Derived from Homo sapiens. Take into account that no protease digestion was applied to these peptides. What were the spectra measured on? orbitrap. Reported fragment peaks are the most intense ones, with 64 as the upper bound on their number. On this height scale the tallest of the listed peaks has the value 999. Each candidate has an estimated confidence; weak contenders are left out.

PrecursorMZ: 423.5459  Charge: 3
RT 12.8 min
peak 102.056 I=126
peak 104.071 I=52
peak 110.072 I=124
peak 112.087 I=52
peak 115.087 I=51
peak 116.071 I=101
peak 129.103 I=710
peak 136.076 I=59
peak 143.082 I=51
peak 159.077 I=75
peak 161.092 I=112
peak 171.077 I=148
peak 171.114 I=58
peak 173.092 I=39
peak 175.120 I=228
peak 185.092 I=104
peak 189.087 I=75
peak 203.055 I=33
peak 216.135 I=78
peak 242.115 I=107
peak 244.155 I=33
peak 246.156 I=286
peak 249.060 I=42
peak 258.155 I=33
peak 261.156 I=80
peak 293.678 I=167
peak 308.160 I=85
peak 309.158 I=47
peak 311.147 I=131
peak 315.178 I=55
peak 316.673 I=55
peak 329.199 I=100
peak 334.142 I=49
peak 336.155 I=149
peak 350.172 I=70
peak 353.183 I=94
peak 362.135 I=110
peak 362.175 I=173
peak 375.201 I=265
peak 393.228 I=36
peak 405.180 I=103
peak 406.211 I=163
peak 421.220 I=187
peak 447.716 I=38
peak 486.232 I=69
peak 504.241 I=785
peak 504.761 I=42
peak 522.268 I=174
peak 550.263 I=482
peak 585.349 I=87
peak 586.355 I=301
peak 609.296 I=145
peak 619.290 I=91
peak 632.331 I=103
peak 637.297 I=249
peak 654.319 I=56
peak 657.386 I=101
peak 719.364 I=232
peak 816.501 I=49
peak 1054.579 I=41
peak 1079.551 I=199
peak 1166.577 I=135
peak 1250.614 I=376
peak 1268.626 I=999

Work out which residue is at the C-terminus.
Arginine (R).

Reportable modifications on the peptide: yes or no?
Nope.

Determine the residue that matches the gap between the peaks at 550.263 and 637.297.
Difference 87.034, in line with serine (S) (residue mass 87.032).

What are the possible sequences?
RTYESKEEAR
Match probability: 99%

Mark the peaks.
p at 1268.626 | y4 at 504.241 | b4 at 550.263 | y2 at 246.156 | y3 at 375.201 | b5 at 637.297 | y6 at 719.364 | y1 at 175.120 | b3 at 421.220 | a4 at 522.268 | a5 at 609.296 | immonium E at 102.056 | y5 at 632.331 | b5-H2O at 619.290 | y5-NH3(2+) at 308.160 | y4-H2O at 486.232 | immonium Y at 136.076 | y5(2+) at 316.673 | immonium R-NH3 at 112.087 | b7(2+) at 447.716 | a3 at 393.228 | b2 at 258.155

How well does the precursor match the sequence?
Taking 423.5458 as the calculated m/z, the error equals +0.2 ppm.

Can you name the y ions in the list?
y1, y2, y3, y4, y5 and y6.

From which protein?
Cathepsin F (CTSF, Q9UBX1), residues 196 to 205.